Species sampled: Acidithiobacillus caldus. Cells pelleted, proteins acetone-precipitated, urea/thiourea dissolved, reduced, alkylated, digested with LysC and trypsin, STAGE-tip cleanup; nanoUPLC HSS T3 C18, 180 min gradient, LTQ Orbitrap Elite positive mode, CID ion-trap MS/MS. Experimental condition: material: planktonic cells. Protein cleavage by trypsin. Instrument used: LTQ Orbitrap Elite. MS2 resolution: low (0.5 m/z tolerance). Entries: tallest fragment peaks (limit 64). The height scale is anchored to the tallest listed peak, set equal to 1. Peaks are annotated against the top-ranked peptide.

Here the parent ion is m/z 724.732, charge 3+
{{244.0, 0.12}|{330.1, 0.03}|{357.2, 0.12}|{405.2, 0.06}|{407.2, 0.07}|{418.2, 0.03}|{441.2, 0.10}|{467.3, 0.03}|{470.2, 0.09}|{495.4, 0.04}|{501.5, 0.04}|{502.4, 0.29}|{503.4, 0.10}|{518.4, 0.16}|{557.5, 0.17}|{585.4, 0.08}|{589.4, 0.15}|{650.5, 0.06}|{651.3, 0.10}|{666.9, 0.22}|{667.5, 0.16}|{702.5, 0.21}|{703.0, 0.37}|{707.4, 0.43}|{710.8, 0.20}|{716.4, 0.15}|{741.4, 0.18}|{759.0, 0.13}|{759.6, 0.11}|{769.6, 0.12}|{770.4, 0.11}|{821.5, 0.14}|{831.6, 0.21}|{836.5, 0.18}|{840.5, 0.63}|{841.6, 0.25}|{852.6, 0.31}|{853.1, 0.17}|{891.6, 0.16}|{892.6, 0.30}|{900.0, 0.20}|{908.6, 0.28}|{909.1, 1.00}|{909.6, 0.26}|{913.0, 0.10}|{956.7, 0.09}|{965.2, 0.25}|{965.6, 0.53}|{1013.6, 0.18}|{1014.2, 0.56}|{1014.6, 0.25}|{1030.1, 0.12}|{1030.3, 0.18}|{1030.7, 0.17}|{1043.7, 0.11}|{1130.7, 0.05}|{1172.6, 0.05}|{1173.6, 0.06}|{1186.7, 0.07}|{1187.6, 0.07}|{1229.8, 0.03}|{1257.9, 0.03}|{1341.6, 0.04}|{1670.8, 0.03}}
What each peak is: 244.0 [b2+]; 357.2 [b3+]; 470.2 [b4+]; 502.4 [y4+]; 503.4 [y4+ isotope]; 585.4 [b5+]; 589.4 [y5+]; 666.9 [y12++]; 702.5 [y6+ or y13++]; 741.4 [a7+]; 759.0 [y14++]; 769.6 [b7+]; 831.6 [y7+]; 840.5 [b8+]; 841.6 [b8+ isotope]; 891.6 [b17-H2O++]; 908.6 [y17++]; 965.2 [y18++]; 1013.6 [b19++]; 1030.1 [y19++]; 1043.7 [y9+]; 1257.9 [y11-H2O+]; 1341.6 [b13+]; 1670.8 [b16+]
Putative peptide: (carb)-AEILDAIAGMTVLELSELIK
Match confidence: probable, 85%
Modified residues: carbamylation on the N-terminus; Chemical formula: C96H166N22O32S; Monoisotopic mass: 2171.1759 Da; Explained intensity: 36%; Protein match: Large ribosomal subunit protein bL12 (rplL, A0A1E7YXN8); Residues: 6-25; Species: Acidithiobacillus caldus; Neutral mass: 2171.174 Da